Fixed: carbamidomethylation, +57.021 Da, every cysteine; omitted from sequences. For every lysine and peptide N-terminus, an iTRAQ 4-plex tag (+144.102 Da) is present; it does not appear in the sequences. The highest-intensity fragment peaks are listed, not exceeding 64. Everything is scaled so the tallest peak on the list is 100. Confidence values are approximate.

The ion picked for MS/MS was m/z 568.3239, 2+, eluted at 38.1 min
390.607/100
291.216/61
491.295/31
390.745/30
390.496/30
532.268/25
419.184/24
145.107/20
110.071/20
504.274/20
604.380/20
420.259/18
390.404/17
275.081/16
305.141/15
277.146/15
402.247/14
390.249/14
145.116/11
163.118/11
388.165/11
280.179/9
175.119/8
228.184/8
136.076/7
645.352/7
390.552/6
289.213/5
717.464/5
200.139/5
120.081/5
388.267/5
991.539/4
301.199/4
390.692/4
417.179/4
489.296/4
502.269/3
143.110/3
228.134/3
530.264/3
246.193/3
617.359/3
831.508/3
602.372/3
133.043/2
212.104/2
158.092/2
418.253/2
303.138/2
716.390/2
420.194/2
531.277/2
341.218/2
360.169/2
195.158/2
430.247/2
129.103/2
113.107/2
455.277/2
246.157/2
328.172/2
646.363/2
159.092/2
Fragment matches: imm(C(cam)) (133.043), a1 (277.146), y1 (291.216), b1 (305.141), int. NLL (341.218), y2-H2O (402.247), b2 (419.184), y2 (420.259), y3 (491.295), a3 (504.274), b3 (532.268), y4 (604.380), a4 (617.359), b4 (645.352), b5 (716.390), y5 (717.464), y6 (831.508)
Rank 1: CNLLAEK [99%]
Mods: only the fixed ones; Formula: C43[13C]6H86N12[15N]2O14S; Calculated monoisotopic mass: 1134.6311 Da; Error: +1.9 ppm; Intensity explained: 39%; Bonds covered: 6 of 6

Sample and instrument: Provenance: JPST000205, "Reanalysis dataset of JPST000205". The material is from Homo sapiens. The sample: strain: HCT116; material: cells; health: colorectal cancer; itraq mix: metastatic clone (116, 117) vs non-metastatic parent clone (114, 115). Cleavage enzyme: trypsin. Instrument of acquisition: LTQ Orbitrap Velos.